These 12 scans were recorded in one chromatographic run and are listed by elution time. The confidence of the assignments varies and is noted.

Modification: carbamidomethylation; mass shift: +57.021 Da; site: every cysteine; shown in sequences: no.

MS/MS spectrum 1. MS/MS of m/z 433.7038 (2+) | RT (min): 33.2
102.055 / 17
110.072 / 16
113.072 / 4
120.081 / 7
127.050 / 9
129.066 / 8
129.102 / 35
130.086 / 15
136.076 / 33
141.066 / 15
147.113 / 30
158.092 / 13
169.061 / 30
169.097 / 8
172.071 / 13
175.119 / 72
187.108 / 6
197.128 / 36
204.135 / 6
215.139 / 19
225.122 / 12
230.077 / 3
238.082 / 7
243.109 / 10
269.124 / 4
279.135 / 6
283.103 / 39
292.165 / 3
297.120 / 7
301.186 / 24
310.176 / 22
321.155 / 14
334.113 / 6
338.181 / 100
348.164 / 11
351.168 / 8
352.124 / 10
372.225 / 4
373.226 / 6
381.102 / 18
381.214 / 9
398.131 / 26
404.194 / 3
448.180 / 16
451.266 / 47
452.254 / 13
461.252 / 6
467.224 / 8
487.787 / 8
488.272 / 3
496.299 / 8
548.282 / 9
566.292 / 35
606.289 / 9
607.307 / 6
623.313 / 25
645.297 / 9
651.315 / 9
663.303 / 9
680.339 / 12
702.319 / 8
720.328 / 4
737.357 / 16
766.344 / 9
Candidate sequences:
#1 EGNDLYR	high
Error: +0.1 ppm; Stretches of unproven order: none
Interpreted peaks:
102.055 / 17 a1
110.072 / 16 unassigned
113.072 / 4 unassigned
120.081 / 7 unassigned
127.050 / 9 unassigned
129.066 / 8 unassigned
129.102 / 35 unassigned
130.086 / 15 unassigned
136.076 / 33 immonium Y
141.066 / 15 unassigned
147.113 / 30 unassigned
158.092 / 13 y1-17
169.061 / 30 b2-18
169.097 / 8 unassigned
172.071 / 13 internal GN
175.119 / 72 y1
187.108 / 6 unassigned
197.128 / 36 unassigned
204.135 / 6 unassigned
215.139 / 19 unassigned
225.122 / 12 unassigned
230.077 / 3 internal ND
238.082 / 7 unassigned
243.109 / 10 unassigned
269.124 / 4 unassigned
279.135 / 6 unassigned
283.103 / 39 b3-18
292.165 / 3 unassigned
297.120 / 7 unassigned
301.186 / 24 unassigned
310.176 / 22 unassigned
321.155 / 14 y2-17
334.113 / 6 unassigned
338.181 / 100 y2
348.164 / 11 unassigned
351.168 / 8 unassigned
352.124 / 10 unassigned
372.225 / 4 unassigned
373.226 / 6 unassigned
381.102 / 18 unassigned
381.214 / 9 unassigned
398.131 / 26 b4-18
404.194 / 3 unassigned
448.180 / 16 unassigned
451.266 / 47 y3
452.254 / 13 unassigned
461.252 / 6 unassigned
467.224 / 8 unassigned
487.787 / 8 unassigned
488.272 / 3 unassigned
496.299 / 8 unassigned
548.282 / 9 y4-18
566.292 / 35 y4
606.289 / 9 unassigned
607.307 / 6 unassigned
623.313 / 25 unassigned
645.297 / 9 unassigned
651.315 / 9 unassigned
663.303 / 9 y5-17
680.339 / 12 y5
702.319 / 8 unassigned
720.328 / 4 y6-17
737.357 / 16 y6
766.344 / 9 unassigned

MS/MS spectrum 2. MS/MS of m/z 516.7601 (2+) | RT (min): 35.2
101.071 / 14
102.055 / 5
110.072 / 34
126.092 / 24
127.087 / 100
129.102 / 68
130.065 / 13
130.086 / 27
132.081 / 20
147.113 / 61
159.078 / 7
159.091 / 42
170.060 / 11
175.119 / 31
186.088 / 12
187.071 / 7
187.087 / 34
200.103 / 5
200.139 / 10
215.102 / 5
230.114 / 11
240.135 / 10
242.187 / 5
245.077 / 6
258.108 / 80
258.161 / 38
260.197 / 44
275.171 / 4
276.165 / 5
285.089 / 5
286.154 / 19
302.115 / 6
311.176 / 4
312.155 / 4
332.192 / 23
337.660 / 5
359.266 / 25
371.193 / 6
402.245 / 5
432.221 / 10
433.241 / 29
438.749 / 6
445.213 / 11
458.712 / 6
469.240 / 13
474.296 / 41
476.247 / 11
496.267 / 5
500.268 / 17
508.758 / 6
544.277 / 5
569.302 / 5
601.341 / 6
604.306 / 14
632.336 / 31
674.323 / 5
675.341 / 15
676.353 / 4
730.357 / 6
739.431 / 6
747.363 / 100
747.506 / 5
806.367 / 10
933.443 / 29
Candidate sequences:
#1 VWDAQTGQK	high
Error: +2.0 ppm; Stretches of unproven order: A4-Q5
Interpreted peaks:
101.071 / 14 immonium Q
102.055 / 5 unassigned
110.072 / 34 unassigned
126.092 / 24 unassigned
127.087 / 100 unassigned
129.102 / 68 y1-18
130.065 / 13 unassigned
130.086 / 27 y1-17
132.081 / 20 unassigned
147.113 / 61 y1
159.078 / 7 unassigned
159.091 / 42 immonium W
170.060 / 11 unassigned
175.119 / 31 unassigned
186.088 / 12 unassigned
187.071 / 7 unassigned
187.087 / 34 unassigned
200.103 / 5 unassigned
200.139 / 10 unassigned
215.102 / 5 unassigned
230.114 / 11 unassigned
240.135 / 10 unassigned
242.187 / 5 unassigned
245.077 / 6 unassigned
258.108 / 80 unassigned
258.161 / 38 a2
260.197 / 44 unassigned
275.171 / 4 y2
276.165 / 5 unassigned
285.089 / 5 unassigned
286.154 / 19 b2
302.115 / 6 unassigned
311.176 / 4 unassigned
312.155 / 4 unassigned
332.192 / 23 y3
337.660 / 5 unassigned
359.266 / 25 unassigned
371.193 / 6 unassigned
402.245 / 5 unassigned
432.221 / 10 unassigned
433.241 / 29 y4
438.749 / 6 unassigned
445.213 / 11 unassigned
458.712 / 6 y8-17^2
469.240 / 13 unassigned
474.296 / 41 unassigned
476.247 / 11 unassigned
496.267 / 5 unassigned
500.268 / 17 unassigned
508.758 / 6 unassigned
544.277 / 5 y5-17
569.302 / 5 unassigned
601.341 / 6 unassigned
604.306 / 14 unassigned
632.336 / 31 y6
674.323 / 5 unassigned
675.341 / 15 unassigned
676.353 / 4 unassigned
730.357 / 6 unassigned
739.431 / 6 unassigned
747.363 / 100 y7
747.506 / 5 unassigned
806.367 / 10 unassigned
933.443 / 29 y8

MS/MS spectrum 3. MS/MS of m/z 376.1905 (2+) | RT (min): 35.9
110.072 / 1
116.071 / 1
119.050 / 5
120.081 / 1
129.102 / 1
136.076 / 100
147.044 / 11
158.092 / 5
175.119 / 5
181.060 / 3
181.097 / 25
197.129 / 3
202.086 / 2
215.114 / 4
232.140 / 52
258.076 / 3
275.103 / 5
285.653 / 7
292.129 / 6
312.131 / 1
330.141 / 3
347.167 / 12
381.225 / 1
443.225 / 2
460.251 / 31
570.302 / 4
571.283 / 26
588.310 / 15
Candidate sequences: unknown

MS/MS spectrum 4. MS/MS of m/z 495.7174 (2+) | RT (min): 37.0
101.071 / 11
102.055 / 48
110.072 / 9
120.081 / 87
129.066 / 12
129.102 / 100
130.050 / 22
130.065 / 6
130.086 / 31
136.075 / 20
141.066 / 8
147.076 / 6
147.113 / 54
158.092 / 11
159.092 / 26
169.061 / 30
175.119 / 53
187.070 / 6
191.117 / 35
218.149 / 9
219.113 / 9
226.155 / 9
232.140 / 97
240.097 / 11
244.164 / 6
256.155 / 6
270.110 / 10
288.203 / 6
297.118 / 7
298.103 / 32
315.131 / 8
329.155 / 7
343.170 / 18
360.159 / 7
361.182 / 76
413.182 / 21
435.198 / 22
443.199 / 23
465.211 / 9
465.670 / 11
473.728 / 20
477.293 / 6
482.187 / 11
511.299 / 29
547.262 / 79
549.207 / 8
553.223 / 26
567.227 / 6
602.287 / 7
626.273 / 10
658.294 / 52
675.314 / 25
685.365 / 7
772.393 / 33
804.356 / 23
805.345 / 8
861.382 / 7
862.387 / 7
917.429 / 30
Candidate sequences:
#1 EGEQWEGR	high
Error: -0.0 ppm; Stretches of unproven order: none
Interpreted peaks:
101.071 / 11 immonium Q
102.055 / 48 a1
110.072 / 9 unassigned
120.081 / 87 unassigned
129.066 / 12 unassigned
129.102 / 100 unassigned
130.050 / 22 unassigned
130.065 / 6 unassigned
130.086 / 31 unassigned
136.075 / 20 unassigned
141.066 / 8 unassigned
147.076 / 6 unassigned
147.113 / 54 unassigned
158.092 / 11 y1-17
159.092 / 26 immonium W
169.061 / 30 b2-18
175.119 / 53 y1
187.070 / 6 b2
191.117 / 35 unassigned
218.149 / 9 unassigned
219.113 / 9 unassigned
226.155 / 9 unassigned
232.140 / 97 y2
240.097 / 11 unassigned
244.164 / 6 unassigned
256.155 / 6 unassigned
270.110 / 10 unassigned
288.203 / 6 unassigned
297.118 / 7 internal GEQ-18
298.103 / 32 b3-18
315.131 / 8 internal GEQ
329.155 / 7 y5-18^2
343.170 / 18 y3-18
360.159 / 7 unassigned
361.182 / 76 y3
413.182 / 21 unassigned
435.198 / 22 unassigned
443.199 / 23 unassigned
465.211 / 9 unassigned
465.670 / 11 unassigned
473.728 / 20 unassigned
477.293 / 6 unassigned
482.187 / 11 unassigned
511.299 / 29 unassigned
547.262 / 79 y4
549.207 / 8 unassigned
553.223 / 26 unassigned
567.227 / 6 unassigned
602.287 / 7 unassigned
626.273 / 10 unassigned
658.294 / 52 y5-17
675.314 / 25 y5
685.365 / 7 unassigned
772.393 / 33 unassigned
804.356 / 23 y6
805.345 / 8 unassigned
861.382 / 7 y7
862.387 / 7 y7 isotope
917.429 / 30 unassigned

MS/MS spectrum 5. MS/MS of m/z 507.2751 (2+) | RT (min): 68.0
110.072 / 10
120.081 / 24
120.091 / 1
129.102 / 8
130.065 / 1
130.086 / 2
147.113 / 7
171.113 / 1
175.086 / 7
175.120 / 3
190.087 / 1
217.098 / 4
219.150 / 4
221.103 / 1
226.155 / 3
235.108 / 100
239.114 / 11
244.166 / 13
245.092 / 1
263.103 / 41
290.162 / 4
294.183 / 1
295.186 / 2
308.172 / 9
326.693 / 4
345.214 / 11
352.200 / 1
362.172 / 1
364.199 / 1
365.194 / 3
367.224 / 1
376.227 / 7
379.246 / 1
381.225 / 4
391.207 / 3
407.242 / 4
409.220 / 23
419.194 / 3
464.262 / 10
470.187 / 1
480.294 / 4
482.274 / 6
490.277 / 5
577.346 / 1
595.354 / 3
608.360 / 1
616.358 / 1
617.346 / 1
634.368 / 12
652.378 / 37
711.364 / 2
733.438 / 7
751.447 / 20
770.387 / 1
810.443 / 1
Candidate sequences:
#1 FDVSALHPK	low
Interpreted peaks:
110.072 / 10 immonium H
120.081 / 24 immonium F
120.091 / 1 unassigned
129.102 / 8 y1-18
130.065 / 1 unassigned
130.086 / 2 y1-17
147.113 / 7 y1
171.113 / 1 unassigned
175.086 / 7 unassigned
175.120 / 3 unassigned
190.087 / 1 unassigned
217.098 / 4 unassigned
219.150 / 4 unassigned
221.103 / 1 unassigned
226.155 / 3 y2-18
235.108 / 100 a2
239.114 / 11 unassigned
244.166 / 13 y2
245.092 / 1 b2-18
263.103 / 41 b2
290.162 / 4 unassigned
294.183 / 1 unassigned
295.186 / 2 unassigned
308.172 / 9 unassigned
326.693 / 4 y6^2
345.214 / 11 unassigned
352.200 / 1 unassigned
362.172 / 1 b3
364.199 / 1 y3-17
365.194 / 3 unassigned
367.224 / 1 y7-18^2
376.227 / 7 y7^2
379.246 / 1 unassigned
381.225 / 4 y3
391.207 / 3 unassigned
407.242 / 4 unassigned
409.220 / 23 internal SALH
419.194 / 3 unassigned
464.262 / 10 unassigned
470.187 / 1 unassigned
480.294 / 4 unassigned
482.274 / 6 unassigned
490.277 / 5 unassigned
577.346 / 1 unassigned
595.354 / 3 unassigned
608.360 / 1 unassigned
616.358 / 1 unassigned
617.346 / 1 unassigned
634.368 / 12 y6-18
652.378 / 37 y6
711.364 / 2 unassigned
733.438 / 7 y7-18
751.447 / 20 y7
770.387 / 1 b7
810.443 / 1 unassigned

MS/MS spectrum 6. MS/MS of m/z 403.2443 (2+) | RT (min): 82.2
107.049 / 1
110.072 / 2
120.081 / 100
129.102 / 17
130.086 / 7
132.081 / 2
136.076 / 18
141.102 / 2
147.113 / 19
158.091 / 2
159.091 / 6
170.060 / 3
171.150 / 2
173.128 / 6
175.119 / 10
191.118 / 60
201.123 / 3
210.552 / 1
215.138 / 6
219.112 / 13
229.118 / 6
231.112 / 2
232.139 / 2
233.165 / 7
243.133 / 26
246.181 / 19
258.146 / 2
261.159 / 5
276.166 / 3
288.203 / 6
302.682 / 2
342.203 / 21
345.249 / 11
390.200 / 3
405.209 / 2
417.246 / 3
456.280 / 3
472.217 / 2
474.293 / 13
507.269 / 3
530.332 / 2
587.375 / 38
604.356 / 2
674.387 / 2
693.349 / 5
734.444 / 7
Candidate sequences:
#1 AFLEVVK	high
Error: -0.6 ppm; Stretches of unproven order: none
Interpreted peaks:
107.049 / 1 unassigned
110.072 / 2 unassigned
120.081 / 100 immonium F
129.102 / 17 y1-18
130.086 / 7 y1-17
132.081 / 2 unassigned
136.076 / 18 unassigned
141.102 / 2 unassigned
147.113 / 19 y1
158.091 / 2 unassigned
159.091 / 6 unassigned
170.060 / 3 unassigned
171.150 / 2 unassigned
173.128 / 6 unassigned
175.119 / 10 unassigned
191.118 / 60 a2
201.123 / 3 internal EV-28
210.552 / 1 unassigned
215.138 / 6 internal LE-28
219.112 / 13 b2
229.118 / 6 internal EV
231.112 / 2 unassigned
232.139 / 2 unassigned
233.165 / 7 internal FL-28
243.133 / 26 internal LE
246.181 / 19 y2
258.146 / 2 unassigned
261.159 / 5 internal FL
276.166 / 3 unassigned
288.203 / 6 unassigned
302.682 / 2 unassigned
342.203 / 21 internal LEV
345.249 / 11 y3
390.200 / 3 internal FLE
405.209 / 2 unassigned
417.246 / 3 unassigned
456.280 / 3 y4-18
472.217 / 2 unassigned
474.293 / 13 y4
507.269 / 3 unassigned
530.332 / 2 unassigned
587.375 / 38 y5
604.356 / 2 unassigned
674.387 / 2 unassigned
693.349 / 5 unassigned
734.444 / 7 y6

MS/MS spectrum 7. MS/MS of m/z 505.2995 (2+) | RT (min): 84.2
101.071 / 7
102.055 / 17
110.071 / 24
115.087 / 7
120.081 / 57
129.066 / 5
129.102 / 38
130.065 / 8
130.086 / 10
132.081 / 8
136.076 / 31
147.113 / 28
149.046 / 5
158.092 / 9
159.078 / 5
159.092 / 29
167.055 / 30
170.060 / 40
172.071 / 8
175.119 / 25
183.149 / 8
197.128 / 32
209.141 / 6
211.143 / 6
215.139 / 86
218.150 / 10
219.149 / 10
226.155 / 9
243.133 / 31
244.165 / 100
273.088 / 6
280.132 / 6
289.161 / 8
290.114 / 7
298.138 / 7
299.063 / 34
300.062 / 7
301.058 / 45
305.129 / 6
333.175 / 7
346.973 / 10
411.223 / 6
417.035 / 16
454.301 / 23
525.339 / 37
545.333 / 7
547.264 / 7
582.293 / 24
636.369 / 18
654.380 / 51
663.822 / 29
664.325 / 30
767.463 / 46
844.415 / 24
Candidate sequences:
#1 EIIEAPLPK	high
Error: -1.1 ppm; Stretches of unproven order: E1-I2, P6-L7
Interpreted peaks:
101.071 / 7 unassigned
102.055 / 17 a1
110.071 / 24 unassigned
115.087 / 7 unassigned
120.081 / 57 unassigned
129.066 / 5 unassigned
129.102 / 38 y1-18
130.065 / 8 unassigned
130.086 / 10 y1-17
132.081 / 8 unassigned
136.076 / 31 unassigned
147.113 / 28 y1
149.046 / 5 unassigned
158.092 / 9 unassigned
159.078 / 5 unassigned
159.092 / 29 unassigned
167.055 / 30 unassigned
170.060 / 40 unassigned
172.071 / 8 unassigned
175.119 / 25 unassigned
183.149 / 8 unassigned
197.128 / 32 unassigned
209.141 / 6 unassigned
211.143 / 6 unassigned
215.139 / 86 a2
218.150 / 10 unassigned
219.149 / 10 unassigned
226.155 / 9 y2-18
243.133 / 31 b2
244.165 / 100 y2
273.088 / 6 unassigned
280.132 / 6 unassigned
289.161 / 8 unassigned
290.114 / 7 unassigned
298.138 / 7 internal EAP
299.063 / 34 unassigned
300.062 / 7 unassigned
301.058 / 45 unassigned
305.129 / 6 unassigned
333.175 / 7 unassigned
346.973 / 10 unassigned
411.223 / 6 internal IEAP
417.035 / 16 unassigned
454.301 / 23 y4
525.339 / 37 y5
545.333 / 7 unassigned
547.264 / 7 unassigned
582.293 / 24 unassigned
636.369 / 18 y6-18
654.380 / 51 y6
663.822 / 29 unassigned
664.325 / 30 unassigned
767.463 / 46 y7
844.415 / 24 unassigned

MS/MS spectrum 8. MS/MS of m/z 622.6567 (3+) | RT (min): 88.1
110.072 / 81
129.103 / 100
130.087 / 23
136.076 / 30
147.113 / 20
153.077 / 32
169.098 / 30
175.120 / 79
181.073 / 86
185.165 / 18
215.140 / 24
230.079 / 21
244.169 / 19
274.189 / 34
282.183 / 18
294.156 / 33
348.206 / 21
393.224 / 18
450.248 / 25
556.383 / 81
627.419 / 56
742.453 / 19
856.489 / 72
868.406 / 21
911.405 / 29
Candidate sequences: no peptide assigned

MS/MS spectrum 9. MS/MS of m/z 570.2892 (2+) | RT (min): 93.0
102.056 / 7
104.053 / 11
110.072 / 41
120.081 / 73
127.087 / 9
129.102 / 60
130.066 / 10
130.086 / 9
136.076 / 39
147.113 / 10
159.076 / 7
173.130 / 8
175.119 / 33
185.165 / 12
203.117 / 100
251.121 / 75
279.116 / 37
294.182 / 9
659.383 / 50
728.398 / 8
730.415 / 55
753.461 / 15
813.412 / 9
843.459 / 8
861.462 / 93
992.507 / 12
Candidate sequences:
#1 FMMANGTLVR	fairly high
Error: +1.0 ppm; Stretches of unproven order: N5-V9
Interpreted peaks:
102.056 / 7 unassigned
104.053 / 11 immonium M
110.072 / 41 unassigned
120.081 / 73 immonium F
127.087 / 9 unassigned
129.102 / 60 unassigned
130.066 / 10 unassigned
130.086 / 9 unassigned
136.076 / 39 unassigned
147.113 / 10 unassigned
159.076 / 7 internal GT
173.130 / 8 unassigned
175.119 / 33 y1
185.165 / 12 unassigned
203.117 / 100 unassigned
251.121 / 75 a2
279.116 / 37 b2
294.182 / 9 unassigned
659.383 / 50 y6
728.398 / 8 unassigned
730.415 / 55 y7
753.461 / 15 unassigned
813.412 / 9 unassigned
843.459 / 8 y8-18
861.462 / 93 y8
992.507 / 12 y9

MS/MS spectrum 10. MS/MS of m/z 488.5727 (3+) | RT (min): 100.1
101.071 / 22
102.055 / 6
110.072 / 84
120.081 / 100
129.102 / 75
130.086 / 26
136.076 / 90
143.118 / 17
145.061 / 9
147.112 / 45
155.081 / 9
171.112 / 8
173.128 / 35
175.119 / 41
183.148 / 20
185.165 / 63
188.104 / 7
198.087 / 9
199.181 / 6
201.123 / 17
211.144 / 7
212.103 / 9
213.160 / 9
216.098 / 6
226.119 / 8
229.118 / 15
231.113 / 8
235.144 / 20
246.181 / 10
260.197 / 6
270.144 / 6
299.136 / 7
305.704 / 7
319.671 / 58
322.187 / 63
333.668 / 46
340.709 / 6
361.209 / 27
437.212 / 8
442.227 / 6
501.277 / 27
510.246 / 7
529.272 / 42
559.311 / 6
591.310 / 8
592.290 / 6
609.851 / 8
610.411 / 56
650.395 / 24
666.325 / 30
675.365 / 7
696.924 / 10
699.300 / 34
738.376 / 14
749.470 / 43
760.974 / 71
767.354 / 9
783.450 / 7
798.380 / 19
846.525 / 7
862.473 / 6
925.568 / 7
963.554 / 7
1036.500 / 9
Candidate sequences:
#1 SRDGLHVFDDFR	fairly high
Error: +0.6 ppm; Stretches of unproven order: S1-L5, F8-D9
Interpreted peaks:
101.071 / 22 unassigned
102.055 / 6 unassigned
110.072 / 84 immonium H
120.081 / 100 immonium F
129.102 / 75 unassigned
130.086 / 26 unassigned
136.076 / 90 unassigned
143.118 / 17 unassigned
145.061 / 9 unassigned
147.112 / 45 unassigned
155.081 / 9 unassigned
171.112 / 8 unassigned
173.128 / 35 unassigned
175.119 / 41 y1
183.148 / 20 unassigned
185.165 / 63 unassigned
188.104 / 7 unassigned
198.087 / 9 unassigned
199.181 / 6 unassigned
201.123 / 17 unassigned
211.144 / 7 unassigned
212.103 / 9 unassigned
213.160 / 9 unassigned
216.098 / 6 unassigned
226.119 / 8 unassigned
229.118 / 15 unassigned
231.113 / 8 unassigned
235.144 / 20 unassigned
246.181 / 10 unassigned
260.197 / 6 unassigned
270.144 / 6 unassigned
299.136 / 7 unassigned
305.704 / 7 unassigned
319.671 / 58 unassigned
322.187 / 63 y2
333.668 / 46 b6^2
340.709 / 6 unassigned
361.209 / 27 unassigned
437.212 / 8 y3
442.227 / 6 unassigned
501.277 / 27 a5
510.246 / 7 unassigned
529.272 / 42 b5
559.311 / 6 unassigned
591.310 / 8 unassigned
592.290 / 6 unassigned
609.851 / 8 unassigned
610.411 / 56 unassigned
650.395 / 24 unassigned
666.325 / 30 b6
675.365 / 7 unassigned
696.924 / 10 unassigned
699.300 / 34 y5
738.376 / 14 unassigned
749.470 / 43 unassigned
760.974 / 71 unassigned
767.354 / 9 unassigned
783.450 / 7 unassigned
798.380 / 19 y6
846.525 / 7 unassigned
862.473 / 6 unassigned
925.568 / 7 unassigned
963.554 / 7 unassigned
1036.500 / 9 unassigned

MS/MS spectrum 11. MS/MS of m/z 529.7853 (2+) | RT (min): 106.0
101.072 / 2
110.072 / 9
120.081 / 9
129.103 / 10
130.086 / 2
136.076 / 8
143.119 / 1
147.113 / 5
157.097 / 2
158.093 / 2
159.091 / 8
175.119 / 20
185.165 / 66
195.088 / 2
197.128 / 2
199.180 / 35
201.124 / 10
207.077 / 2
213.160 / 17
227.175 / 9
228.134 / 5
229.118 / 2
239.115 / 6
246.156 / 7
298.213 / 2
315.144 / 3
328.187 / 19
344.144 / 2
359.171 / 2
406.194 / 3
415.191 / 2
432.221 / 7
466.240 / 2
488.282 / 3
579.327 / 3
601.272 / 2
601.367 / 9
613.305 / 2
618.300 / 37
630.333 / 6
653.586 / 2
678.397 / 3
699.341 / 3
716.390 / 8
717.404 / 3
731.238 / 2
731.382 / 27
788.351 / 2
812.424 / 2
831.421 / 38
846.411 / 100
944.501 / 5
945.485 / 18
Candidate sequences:
#1 LVDQELWR	low
Interpreted peaks:
101.072 / 2 immonium Q
110.072 / 9 unassigned
120.081 / 9 unassigned
129.103 / 10 unassigned
130.086 / 2 unassigned
136.076 / 8 unassigned
143.119 / 1 unassigned
147.113 / 5 unassigned
157.097 / 2 unassigned
158.093 / 2 y1-17
159.091 / 8 immonium W
175.119 / 20 y1
185.165 / 66 a2
195.088 / 2 unassigned
197.128 / 2 unassigned
199.180 / 35 unassigned
201.124 / 10 unassigned
207.077 / 2 unassigned
213.160 / 17 b2
227.175 / 9 unassigned
228.134 / 5 unassigned
229.118 / 2 unassigned
239.115 / 6 unassigned
246.156 / 7 unassigned
298.213 / 2 unassigned
315.144 / 3 unassigned
328.187 / 19 b3
344.144 / 2 unassigned
359.171 / 2 unassigned
406.194 / 3 unassigned
415.191 / 2 unassigned
432.221 / 7 unassigned
466.240 / 2 unassigned
488.282 / 3 unassigned
579.327 / 3 unassigned
601.272 / 2 unassigned
601.367 / 9 unassigned
613.305 / 2 unassigned
618.300 / 37 unassigned
630.333 / 6 unassigned
653.586 / 2 unassigned
678.397 / 3 unassigned
699.341 / 3 unassigned
716.390 / 8 unassigned
717.404 / 3 unassigned
731.238 / 2 unassigned
731.382 / 27 y5
788.351 / 2 unassigned
812.424 / 2 unassigned
831.421 / 38 unassigned
846.411 / 100 y6
944.501 / 5 unassigned
945.485 / 18 y7

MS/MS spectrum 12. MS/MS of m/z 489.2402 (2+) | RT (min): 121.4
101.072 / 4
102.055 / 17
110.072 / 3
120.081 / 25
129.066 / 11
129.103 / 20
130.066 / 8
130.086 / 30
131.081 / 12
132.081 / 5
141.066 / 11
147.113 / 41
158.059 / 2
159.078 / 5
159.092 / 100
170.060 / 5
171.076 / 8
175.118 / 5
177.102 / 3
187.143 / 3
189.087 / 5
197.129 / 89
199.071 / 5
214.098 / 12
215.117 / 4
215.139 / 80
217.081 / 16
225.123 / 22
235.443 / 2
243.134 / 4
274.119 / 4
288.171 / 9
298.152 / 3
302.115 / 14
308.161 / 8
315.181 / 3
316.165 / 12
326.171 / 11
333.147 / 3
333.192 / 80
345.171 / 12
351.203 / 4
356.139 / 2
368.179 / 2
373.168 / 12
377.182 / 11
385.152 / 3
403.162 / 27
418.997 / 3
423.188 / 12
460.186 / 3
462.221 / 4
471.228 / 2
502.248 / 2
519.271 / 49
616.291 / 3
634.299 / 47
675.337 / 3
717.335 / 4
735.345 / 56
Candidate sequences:
#1 ELTDWWK	fairly high
Error: +0.4 ppm; Stretches of unproven order: E1-L2
Interpreted peaks:
101.072 / 4 unassigned
102.055 / 17 a1
110.072 / 3 unassigned
120.081 / 25 unassigned
129.066 / 11 unassigned
129.103 / 20 y1-18
130.066 / 8 unassigned
130.086 / 30 y1-17
131.081 / 12 unassigned
132.081 / 5 unassigned
141.066 / 11 unassigned
147.113 / 41 y1
158.059 / 2 unassigned
159.078 / 5 unassigned
159.092 / 100 immonium W
170.060 / 5 unassigned
171.076 / 8 unassigned
175.118 / 5 unassigned
177.102 / 3 unassigned
187.143 / 3 unassigned
189.087 / 5 internal TD-28
197.129 / 89 unassigned
199.071 / 5 internal TD-18
214.098 / 12 unassigned
215.117 / 4 unassigned
215.139 / 80 a2
217.081 / 16 internal TD
225.123 / 22 b2-18
235.443 / 2 unassigned
243.134 / 4 b2
274.119 / 4 internal DW-28
288.171 / 9 unassigned
298.152 / 3 unassigned
302.115 / 14 internal DW
308.161 / 8 unassigned
315.181 / 3 y2-18
316.165 / 12 y2-17
326.171 / 11 b3-18
333.147 / 3 unassigned
333.192 / 80 y2
345.171 / 12 internal WW-28
351.203 / 4 unassigned
356.139 / 2 unassigned
368.179 / 2 y5^2
373.168 / 12 internal WW
377.182 / 11 unassigned
385.152 / 3 internal TDW-18
403.162 / 27 internal TDW
418.997 / 3 unassigned
423.188 / 12 unassigned
460.186 / 3 unassigned
462.221 / 4 unassigned
471.228 / 2 unassigned
502.248 / 2 y3-17
519.271 / 49 y3
616.291 / 3 y4-18
634.299 / 47 y4
675.337 / 3 unassigned
717.335 / 4 y5-18
735.345 / 56 y5

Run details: The enzyme used for digestion was trypsin. The instrument used was Q Exactive.